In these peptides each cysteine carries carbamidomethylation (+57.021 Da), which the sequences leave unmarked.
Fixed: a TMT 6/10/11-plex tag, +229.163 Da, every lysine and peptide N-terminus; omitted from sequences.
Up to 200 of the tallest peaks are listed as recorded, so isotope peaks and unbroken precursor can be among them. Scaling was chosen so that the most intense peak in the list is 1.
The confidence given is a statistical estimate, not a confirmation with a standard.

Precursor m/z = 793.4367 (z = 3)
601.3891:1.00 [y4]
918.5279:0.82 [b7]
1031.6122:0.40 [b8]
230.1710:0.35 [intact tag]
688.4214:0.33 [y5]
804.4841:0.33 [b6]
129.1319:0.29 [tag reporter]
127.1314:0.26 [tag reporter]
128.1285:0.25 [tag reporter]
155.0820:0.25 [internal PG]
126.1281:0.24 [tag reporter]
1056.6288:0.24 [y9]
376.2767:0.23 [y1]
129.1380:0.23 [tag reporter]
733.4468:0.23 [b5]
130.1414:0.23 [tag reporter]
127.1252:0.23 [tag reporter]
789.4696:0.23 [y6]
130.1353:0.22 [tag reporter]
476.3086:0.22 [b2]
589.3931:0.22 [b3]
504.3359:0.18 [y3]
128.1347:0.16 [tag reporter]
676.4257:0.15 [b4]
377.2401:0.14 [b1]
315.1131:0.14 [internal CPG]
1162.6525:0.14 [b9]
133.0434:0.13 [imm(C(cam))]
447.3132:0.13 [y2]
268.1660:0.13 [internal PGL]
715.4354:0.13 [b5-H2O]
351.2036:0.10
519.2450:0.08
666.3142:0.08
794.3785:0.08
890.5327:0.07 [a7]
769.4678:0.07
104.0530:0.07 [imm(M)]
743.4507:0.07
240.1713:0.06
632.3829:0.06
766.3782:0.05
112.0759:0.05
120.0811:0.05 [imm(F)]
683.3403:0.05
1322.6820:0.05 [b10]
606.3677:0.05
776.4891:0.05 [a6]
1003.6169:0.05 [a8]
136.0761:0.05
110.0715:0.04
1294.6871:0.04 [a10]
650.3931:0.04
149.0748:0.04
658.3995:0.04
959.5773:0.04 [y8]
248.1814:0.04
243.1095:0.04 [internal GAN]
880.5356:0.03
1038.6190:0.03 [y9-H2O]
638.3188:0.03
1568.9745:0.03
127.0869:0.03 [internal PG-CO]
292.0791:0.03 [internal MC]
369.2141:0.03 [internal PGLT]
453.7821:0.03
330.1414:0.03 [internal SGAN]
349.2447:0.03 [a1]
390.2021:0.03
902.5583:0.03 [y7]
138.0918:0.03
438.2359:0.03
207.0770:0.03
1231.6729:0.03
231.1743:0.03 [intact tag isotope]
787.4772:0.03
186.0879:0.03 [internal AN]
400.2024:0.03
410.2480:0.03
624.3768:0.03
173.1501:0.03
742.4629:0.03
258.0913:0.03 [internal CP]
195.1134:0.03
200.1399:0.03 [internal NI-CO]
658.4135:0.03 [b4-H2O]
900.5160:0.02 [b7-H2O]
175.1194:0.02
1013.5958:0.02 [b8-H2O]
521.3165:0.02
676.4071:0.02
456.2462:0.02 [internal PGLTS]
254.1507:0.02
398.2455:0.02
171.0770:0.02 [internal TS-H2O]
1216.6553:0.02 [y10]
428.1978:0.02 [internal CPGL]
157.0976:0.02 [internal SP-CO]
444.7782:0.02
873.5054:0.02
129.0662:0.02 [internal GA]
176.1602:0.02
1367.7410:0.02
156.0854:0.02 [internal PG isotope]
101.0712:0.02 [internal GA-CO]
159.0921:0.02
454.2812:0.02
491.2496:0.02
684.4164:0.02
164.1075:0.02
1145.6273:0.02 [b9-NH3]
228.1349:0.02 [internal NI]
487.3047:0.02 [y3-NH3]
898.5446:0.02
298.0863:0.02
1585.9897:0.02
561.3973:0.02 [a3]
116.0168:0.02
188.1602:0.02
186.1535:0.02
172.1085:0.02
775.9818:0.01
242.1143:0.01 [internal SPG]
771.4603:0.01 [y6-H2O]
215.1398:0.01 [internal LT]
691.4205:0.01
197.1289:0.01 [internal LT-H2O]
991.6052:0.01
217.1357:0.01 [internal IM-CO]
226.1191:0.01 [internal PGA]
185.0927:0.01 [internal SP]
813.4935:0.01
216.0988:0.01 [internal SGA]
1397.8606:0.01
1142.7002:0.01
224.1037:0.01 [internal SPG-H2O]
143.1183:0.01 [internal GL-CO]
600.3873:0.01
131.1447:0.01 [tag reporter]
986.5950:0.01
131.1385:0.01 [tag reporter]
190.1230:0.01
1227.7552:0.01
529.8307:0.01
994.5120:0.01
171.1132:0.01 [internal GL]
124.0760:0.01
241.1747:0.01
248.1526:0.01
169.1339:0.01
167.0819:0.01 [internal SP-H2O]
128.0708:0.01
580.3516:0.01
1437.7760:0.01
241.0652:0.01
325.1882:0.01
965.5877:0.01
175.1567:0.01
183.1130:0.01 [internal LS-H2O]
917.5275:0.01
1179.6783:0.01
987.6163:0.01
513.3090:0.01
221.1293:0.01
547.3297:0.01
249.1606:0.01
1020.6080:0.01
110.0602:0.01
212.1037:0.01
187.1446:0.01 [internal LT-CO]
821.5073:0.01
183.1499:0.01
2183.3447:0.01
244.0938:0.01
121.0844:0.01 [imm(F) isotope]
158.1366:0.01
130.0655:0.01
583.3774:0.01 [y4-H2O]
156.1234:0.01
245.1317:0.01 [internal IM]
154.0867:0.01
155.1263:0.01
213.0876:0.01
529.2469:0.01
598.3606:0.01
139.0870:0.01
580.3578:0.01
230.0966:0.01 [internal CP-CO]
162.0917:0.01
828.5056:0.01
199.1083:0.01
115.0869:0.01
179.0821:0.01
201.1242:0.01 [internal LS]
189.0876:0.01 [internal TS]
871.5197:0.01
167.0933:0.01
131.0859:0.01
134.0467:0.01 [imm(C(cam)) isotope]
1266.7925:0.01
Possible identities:
1) FVLSGANIMCPGLTSPGAK, probability 99%
Molecular formula: C100[13C]8H178N24[15N]2O29S2 | Calculated monoisotopic mass: 2377.2904 Da | Mass error: -0.9 ppm | Intensity explained: 80% | Observed mass: 2377.288 Da | Order taken from the database: none

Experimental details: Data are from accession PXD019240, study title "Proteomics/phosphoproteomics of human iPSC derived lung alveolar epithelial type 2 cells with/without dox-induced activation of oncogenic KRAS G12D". Source species: Homo sapiens. Experimental condition: strain: iPSC line with NKX2-1 GFP and SFTPC tdTomato reporters; material: iPSC-derived alveolar epithelial type 2 cells; genotype: doxycycline-inducible KRAS G12D in AAVS1; extract: whole proteome; tmt mix: doxycycline vs vehicle. Proteolytic enzyme: trypsin. MS used: Q Exactive HF-X. Peaks come from MaxQuant's processed lists, in which most multiply charged fragments are given as 1+.